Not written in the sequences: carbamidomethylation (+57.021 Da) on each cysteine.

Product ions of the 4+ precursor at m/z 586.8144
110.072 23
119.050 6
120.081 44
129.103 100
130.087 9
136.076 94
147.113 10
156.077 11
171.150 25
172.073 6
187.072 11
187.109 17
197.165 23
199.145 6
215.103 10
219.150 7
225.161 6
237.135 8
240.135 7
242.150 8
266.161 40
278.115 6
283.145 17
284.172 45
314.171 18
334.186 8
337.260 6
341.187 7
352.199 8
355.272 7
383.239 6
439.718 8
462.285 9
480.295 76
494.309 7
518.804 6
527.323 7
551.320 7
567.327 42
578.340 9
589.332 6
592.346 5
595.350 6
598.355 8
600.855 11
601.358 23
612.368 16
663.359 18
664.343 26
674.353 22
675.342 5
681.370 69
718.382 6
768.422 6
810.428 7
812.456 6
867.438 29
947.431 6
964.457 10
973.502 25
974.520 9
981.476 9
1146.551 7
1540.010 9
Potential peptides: {"KILQEKVDVFYNGENSPVHK": 0.99}
Modifications: none; Molecular formula: C106H166N28O32; Precursor error: +2.6 ppm; Share of listed intensity explained: 74%; Source protein: Mitochondrial translation release factor in rescue (MTRFR, Q9H3J6); Location: 110-129; Species: Homo sapiens; Precursor neutral mass: 2343.228 Da; Residues whose order the peaks leave open: K1-L3, Q4-E5, K6-V9, G13-E14
Assigned peaks: H immonium at 110.072, F immonium at 120.081, y(1)-H2O at 129.103, y(1)-NH3 at 130.087, Y immonium at 136.076, y(1) at 147.113, NG internal at 172.073, GE internal at 187.072, VD-CO internal at 187.109, VD internal at 215.103, b(2)-NH3 at 225.161, VH internal at 237.135, LQ internal at 242.150, y(2)-H2O at 266.161, YN internal at 278.115, y(2) at 284.172, VDV internal at 314.171, PVH internal at 334.186, b(3)-H2O at 337.260, y(6)²⁺ at 341.187, b(3) at 355.272, y(3) at 383.239, y(4)-H2O at 462.285, y(4) at 480.295, b(9)-NH3²⁺ at 518.804, b(9)²⁺ at 527.323, y(5) at 567.327, b(10)-NH3²⁺ at 592.346, b(5)-NH3 at 595.350, b(10)²⁺ at 600.855, b(5) at 612.368, y(6)-H2O at 663.359, y(6)-NH3 at 664.343, y(6) at 681.370, y(8) at 867.438, y(9)-NH3 at 964.457, y(9) at 981.476

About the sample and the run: Source organism: Homo sapiens. enzyme=trypsin. Fragmentation method: HCD.